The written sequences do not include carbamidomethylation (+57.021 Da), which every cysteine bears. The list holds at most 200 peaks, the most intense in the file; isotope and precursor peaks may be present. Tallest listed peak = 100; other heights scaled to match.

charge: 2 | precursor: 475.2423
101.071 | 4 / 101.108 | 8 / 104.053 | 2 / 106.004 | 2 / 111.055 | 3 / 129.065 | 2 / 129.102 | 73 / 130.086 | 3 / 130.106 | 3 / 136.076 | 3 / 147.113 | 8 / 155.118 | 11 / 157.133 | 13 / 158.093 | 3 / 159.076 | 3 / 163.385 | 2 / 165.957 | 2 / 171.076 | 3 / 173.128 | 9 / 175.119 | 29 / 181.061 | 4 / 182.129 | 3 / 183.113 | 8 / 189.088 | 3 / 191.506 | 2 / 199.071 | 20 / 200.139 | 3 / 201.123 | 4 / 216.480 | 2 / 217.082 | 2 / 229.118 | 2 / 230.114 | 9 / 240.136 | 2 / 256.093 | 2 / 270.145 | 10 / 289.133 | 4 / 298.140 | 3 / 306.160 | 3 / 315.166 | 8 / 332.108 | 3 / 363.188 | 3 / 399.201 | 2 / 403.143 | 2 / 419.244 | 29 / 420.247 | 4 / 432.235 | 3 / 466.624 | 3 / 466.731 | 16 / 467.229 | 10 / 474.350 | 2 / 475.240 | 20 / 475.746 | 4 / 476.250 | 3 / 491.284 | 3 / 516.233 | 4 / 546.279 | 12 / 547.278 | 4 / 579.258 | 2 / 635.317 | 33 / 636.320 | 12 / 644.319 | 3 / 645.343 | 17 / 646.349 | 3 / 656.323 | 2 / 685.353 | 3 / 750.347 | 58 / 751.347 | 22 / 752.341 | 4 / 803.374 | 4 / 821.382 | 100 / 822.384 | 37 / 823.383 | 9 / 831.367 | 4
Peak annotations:
* 175.12 = y1 +R
* 306.16 = y2 +M
* 419.24 = y3 +L
* 635.32 = y5 +TD
* 750.35 = y6 +D
* 821.38 = y7 +A
* 200.14 = b2 +KA
* 315.17 = b3 +D
* 644.32 = b6 +TDL
* 158.09 = y1-NH3
* 289.13 = y2-NH3
* 803.37 = y7-H2O
* 182.13 = b2-H2O
* 183.11 = b2-NH3
* 298.14 = b3-NH3
* 101.11 = a1
* 466.73 = precursor-NH3++
* 475.24 = precursor++
* 189.09 = internal DT-CO
* 199.07 = internal DT-H2O
* 201.12 = internal DL-CO
* 217.08 = internal DT
* 229.12 = internal DL
* 332.11 = internal DTD
* 403.14 = internal ADTD
* 104.05 = immonium M
* 420.25 = y3 isotope
* 467.23 = precursor-NH3++ isotope
* 475.75 = precursor++ isotope
* 476.25 = precursor++ 2nd isotope
* 636.32 = y5 isotope
* 751.35 = y6 isotope
* 822.38 = y7 isotope
* 823.38 = y7 2nd isotope
Possible peptides:
  KADTDLMR (prob. 0.99)
Modifications: none
Monoisotopic mass: 948.4699 Da
Intensity explained: 66%
Bonds covered: 6 of 7
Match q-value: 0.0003
Precursor neutral mass: 948.470 Da
Order not fixed by the main ion series: T4-D5

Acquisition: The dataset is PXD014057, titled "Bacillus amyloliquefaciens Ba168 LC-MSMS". Derived from Bacillus amyloliquefaciens. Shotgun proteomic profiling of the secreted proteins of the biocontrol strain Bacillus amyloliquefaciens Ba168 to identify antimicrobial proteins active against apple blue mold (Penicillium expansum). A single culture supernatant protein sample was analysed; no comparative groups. Proteolysis: trypsin. What were the spectra measured on? Q Exactive.